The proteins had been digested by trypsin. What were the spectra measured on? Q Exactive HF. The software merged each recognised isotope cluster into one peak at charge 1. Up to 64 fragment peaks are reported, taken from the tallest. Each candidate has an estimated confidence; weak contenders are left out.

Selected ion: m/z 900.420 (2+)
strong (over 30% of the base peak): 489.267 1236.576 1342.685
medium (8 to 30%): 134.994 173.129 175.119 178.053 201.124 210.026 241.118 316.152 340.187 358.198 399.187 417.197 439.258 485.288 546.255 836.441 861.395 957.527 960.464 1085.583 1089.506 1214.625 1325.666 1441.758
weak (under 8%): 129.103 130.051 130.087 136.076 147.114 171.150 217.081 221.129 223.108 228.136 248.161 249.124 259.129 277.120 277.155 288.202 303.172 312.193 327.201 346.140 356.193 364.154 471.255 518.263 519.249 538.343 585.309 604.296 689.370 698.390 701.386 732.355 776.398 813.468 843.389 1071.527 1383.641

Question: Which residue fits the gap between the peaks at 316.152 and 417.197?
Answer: Observed 101.045, residue mass 101.048, matched to threonine (T).

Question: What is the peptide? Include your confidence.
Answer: {"SLDTFFEVEQDPGSTK": "very strong"}

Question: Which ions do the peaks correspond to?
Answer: 147.114 [y1], 248.161 [y2], 489.267 [y5], 604.296 [y6], 732.355 [y7], 861.395 [y8], 960.464 [y9], 1089.506 [y10], 1236.576 [y11], 1383.641 [y12], 201.124 [b2], 316.152 [b3], 417.197 [b4], 129.103 [y1-H2O], 130.087 [y1-NH3], 471.255 [y5-H2O], 843.389 [y8-H2O], 399.187 [b4-H2O], 546.255 [b5-H2O], 173.129 [a2], 217.081 [int DT], 221.129 [int TF-CO], 249.124 [int TF], 277.120 [int FE]

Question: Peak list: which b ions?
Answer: b2, b3 and b4.

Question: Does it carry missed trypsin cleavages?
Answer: Missed cleavages: none.

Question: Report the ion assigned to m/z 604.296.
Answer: At m/z 604.296 the ion is y6, which denotes the last 6 residues (DPGSTK), charge 1+.